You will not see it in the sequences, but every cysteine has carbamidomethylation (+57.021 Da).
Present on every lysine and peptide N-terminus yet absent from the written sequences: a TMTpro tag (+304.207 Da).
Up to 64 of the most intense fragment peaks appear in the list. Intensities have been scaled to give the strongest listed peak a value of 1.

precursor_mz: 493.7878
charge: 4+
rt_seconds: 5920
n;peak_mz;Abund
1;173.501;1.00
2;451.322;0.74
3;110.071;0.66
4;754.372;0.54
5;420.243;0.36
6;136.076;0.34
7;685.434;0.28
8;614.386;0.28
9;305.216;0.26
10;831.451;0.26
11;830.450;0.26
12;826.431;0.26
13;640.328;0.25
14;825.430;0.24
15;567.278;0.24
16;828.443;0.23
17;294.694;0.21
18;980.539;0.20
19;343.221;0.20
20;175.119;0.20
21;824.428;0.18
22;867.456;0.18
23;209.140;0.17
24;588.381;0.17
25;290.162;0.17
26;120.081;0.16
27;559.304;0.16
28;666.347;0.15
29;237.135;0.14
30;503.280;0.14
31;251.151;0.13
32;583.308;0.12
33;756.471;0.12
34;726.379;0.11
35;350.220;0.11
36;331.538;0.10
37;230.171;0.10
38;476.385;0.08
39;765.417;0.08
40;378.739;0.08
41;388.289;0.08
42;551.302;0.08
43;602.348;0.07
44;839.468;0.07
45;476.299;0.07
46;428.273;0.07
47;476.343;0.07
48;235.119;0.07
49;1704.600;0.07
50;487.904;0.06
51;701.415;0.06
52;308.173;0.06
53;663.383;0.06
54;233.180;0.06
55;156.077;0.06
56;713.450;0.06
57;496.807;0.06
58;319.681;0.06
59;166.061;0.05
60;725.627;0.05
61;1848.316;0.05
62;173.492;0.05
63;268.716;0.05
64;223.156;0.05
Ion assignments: {"H immonium": 110.071, "Y immonium": 136.076, "internal HV-CO": 209.140, "internal LH-CO": 223.156, "internal PH": 235.119, "internal HV": 237.135, "internal LH": 251.151, "y2++": 294.694, "intact tag": 305.216, "internal HVA": 308.173, "y6+++": 331.538, "y3++": 343.221, "internal LHV": 350.220, "y4++": 378.739, "b1": 420.243, "y5++": 428.273, "y1": 451.322, "y6++": 496.807, "b7++": 559.304, "b2": 583.308, "y2": 588.381, "b3": 640.328, "y3": 685.434, "a4": 726.379, "b4": 754.372, "y4": 756.471, "b5": 867.456, "b6": 980.539}
Sequence: DYGNLLHVAPHK
Confidence: near certain, 99%
Mods: only the fixed ones | Molecular formula: C78[13C]14H144N20[15N]4O23 | Theoretical neutral mass: 1971.1187 Da | Precursor mass error: +1.7 ppm | Share of listed intensity explained: 53% | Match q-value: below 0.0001 | Species: Mus musculus

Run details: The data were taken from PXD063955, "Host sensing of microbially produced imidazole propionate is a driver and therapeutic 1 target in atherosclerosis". The sample analysed here came from Mus musculus. enzyme=trypsin. The instrument was Orbitrap Fusion, and the fragmentation method was HCD.